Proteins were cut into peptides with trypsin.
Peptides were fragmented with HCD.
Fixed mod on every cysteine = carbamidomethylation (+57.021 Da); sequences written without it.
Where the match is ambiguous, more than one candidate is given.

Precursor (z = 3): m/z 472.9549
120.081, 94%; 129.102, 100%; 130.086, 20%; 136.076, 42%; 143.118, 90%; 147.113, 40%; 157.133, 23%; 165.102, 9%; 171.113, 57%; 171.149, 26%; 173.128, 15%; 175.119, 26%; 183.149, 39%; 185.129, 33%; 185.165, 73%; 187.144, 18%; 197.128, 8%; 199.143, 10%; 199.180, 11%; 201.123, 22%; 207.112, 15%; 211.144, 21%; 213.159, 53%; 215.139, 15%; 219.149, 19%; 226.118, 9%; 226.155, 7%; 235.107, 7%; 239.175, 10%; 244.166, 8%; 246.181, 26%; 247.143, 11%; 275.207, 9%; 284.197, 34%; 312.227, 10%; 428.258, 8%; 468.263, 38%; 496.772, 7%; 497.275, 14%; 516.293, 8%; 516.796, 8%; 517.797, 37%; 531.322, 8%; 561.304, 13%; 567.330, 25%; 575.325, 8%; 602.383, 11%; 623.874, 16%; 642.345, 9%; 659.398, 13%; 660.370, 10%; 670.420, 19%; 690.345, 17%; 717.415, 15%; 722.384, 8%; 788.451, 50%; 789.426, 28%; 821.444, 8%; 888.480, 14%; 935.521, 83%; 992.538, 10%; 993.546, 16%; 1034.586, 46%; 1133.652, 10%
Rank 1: VALVVFADKVEVK [0.99]
PTMs: none | Monoisotopic mass: 1415.8388 Da
Identified fragments:
  147.113 y1
  246.181 y2
  602.383 y5
  717.415 y6
  788.451 y7
  935.521 y8
  468.263 y8++
  1034.586 y9
  517.797 y9++
  1133.652 y10
  567.330 y10++
  623.874 y11++
  659.398 y12++
  171.113 b2
  284.197 b3
  129.102 y1-H2O
  130.086 y1-NH3
  143.118 a2
  157.133 int AL-CO
  171.149 int VV-CO
  185.129 int AL
  185.165 int LV-CO
  199.143 int VV
  213.159 int LV
  219.149 int VF-CO
  247.143 int VF
  312.227 int LVV
  120.081 Imm-F